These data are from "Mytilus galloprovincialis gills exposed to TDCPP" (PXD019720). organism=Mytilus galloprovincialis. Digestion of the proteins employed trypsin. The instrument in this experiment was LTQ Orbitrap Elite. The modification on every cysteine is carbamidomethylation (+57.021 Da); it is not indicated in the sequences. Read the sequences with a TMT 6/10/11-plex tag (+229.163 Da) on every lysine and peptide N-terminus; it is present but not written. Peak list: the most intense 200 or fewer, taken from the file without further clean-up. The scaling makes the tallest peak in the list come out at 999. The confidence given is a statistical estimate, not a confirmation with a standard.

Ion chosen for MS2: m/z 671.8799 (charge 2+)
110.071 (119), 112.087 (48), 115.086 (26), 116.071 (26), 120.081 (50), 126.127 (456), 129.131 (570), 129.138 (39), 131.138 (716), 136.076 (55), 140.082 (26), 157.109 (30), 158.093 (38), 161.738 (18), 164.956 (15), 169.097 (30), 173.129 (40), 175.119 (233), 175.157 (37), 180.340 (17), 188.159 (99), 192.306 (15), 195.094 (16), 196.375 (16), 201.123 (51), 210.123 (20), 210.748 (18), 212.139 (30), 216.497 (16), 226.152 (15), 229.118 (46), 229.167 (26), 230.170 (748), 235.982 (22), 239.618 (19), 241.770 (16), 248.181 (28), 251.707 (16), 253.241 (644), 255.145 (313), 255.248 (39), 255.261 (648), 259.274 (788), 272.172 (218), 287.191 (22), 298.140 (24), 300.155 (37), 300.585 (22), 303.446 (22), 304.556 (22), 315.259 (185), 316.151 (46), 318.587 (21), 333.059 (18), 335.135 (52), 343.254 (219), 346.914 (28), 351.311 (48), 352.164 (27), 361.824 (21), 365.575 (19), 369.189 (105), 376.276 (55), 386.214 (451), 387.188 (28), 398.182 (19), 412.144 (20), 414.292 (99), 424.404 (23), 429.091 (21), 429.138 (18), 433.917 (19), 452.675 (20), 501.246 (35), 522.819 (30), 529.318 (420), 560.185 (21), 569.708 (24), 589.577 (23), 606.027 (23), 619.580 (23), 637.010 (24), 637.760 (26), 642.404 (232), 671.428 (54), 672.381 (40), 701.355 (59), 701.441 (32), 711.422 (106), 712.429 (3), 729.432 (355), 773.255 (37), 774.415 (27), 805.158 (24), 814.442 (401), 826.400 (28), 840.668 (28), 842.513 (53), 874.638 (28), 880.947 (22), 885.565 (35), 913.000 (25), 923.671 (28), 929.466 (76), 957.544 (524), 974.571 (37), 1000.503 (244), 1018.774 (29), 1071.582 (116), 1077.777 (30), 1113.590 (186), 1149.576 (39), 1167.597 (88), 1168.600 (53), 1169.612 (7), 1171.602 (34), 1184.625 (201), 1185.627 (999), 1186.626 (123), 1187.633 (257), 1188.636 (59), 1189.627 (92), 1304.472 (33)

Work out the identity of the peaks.
175.119 = y1 | 272.172 = y2 | 386.214 = y3 | 501.246 = y4 | 701.355 = y6 | 814.442 = y7 | 929.466 = y8 | 1000.503 = y9 | 343.254 = b1 | 414.292 = b2 | 529.318 = b3 | 642.404 = b4 | 729.432 = b5 | 842.513 = b6 | 957.544 = b7 | 1071.582 = b8 | 157.109 = y1-H2O | 158.093 = y1-NH3 | 255.145 = y2-NH3 | 369.189 = y3-NH3 | 711.422 = b5-H2O | 315.259 = a1 | 701.441 = a5 | 298.140 = internal DLS-H2O | 300.155 = internal ADL | 316.151 = internal DLS | 387.188 = internal ADLS | 112.087 = imm. R-NH3 | 230.170 = intact tag | 126.127 = reporter | 129.131 = reporter | 129.138 = reporter | 131.138 = reporter | 712.429 = b5-H2O+i

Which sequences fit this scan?
LADLSLDNPR [99%]

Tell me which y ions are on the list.
y1, y2, y3, y4, y6, y7, y8 and y9.

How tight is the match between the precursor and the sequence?
Expected m/z 671.8800; deviation -0.2 ppm.

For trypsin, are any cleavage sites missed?
None present.

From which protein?
Major facilitator superfamily (MFS) profile domain-containing protein (MGAL_10B029002, A0A8B6G4L0), residues 317 to 326.